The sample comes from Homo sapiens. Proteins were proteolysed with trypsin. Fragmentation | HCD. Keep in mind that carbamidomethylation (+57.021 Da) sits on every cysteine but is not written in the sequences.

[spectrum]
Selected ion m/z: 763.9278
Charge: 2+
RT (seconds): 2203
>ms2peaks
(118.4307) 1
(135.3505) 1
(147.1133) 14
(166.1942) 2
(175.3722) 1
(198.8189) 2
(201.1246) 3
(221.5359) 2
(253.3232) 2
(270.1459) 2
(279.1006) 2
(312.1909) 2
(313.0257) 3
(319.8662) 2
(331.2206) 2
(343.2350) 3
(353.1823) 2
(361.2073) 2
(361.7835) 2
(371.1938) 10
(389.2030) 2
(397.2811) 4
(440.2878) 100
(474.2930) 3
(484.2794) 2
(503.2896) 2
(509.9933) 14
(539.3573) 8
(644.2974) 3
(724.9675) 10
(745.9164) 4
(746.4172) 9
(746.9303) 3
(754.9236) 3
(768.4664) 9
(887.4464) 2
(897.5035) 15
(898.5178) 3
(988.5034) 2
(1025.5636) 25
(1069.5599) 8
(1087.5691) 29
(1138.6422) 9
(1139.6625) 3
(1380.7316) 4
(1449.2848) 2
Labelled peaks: y1 147.1133 | y3 343.2350 | y4 440.2878 | y5 539.3573 | y7 768.4664 | y8 897.5035 | y9 1025.5636 | y10 1138.6422 | b2 201.1246 | b4 389.2030 | b9 988.5034 | b10 1087.5691 | b13 1380.7316 | b3-H2O 270.1459 | b4-H2O 371.1938 | b5-H2O 484.2794 | b10-H2O 1069.5599 | a4 361.2073 | p-H2O++ 754.9236
Sequence: LSSTLQETQVPPVK, near certain, 99%
PTMs: none
Elemental formula: C67H115N17O23
Theoretical neutral mass: 1525.8352 Da
Precursor error: +3.8 ppm
Observed mass: 1525.841 Da